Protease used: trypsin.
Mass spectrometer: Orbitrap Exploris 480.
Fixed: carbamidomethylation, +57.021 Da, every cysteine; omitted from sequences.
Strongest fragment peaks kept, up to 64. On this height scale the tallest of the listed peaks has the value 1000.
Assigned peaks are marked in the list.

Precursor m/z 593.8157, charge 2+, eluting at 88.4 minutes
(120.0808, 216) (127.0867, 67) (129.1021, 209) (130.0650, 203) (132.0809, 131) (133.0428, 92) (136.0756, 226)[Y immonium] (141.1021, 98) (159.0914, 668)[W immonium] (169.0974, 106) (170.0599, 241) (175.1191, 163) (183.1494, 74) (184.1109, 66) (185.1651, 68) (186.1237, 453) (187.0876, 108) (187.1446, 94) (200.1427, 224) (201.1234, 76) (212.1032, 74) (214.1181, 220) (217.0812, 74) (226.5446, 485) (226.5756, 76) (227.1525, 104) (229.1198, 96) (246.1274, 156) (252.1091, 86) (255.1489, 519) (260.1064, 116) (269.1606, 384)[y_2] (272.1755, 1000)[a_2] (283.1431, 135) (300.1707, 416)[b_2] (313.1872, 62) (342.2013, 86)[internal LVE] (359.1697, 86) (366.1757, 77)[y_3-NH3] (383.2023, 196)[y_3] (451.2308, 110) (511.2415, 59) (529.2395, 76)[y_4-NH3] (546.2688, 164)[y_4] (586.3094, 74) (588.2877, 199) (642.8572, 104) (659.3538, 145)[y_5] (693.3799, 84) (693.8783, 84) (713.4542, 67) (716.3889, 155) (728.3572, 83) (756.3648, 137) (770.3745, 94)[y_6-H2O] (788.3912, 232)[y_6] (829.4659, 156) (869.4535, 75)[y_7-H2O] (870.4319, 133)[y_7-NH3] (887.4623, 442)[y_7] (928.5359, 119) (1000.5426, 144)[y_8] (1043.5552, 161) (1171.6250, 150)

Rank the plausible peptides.
WLVELYNHI
Match confidence: confident, 99%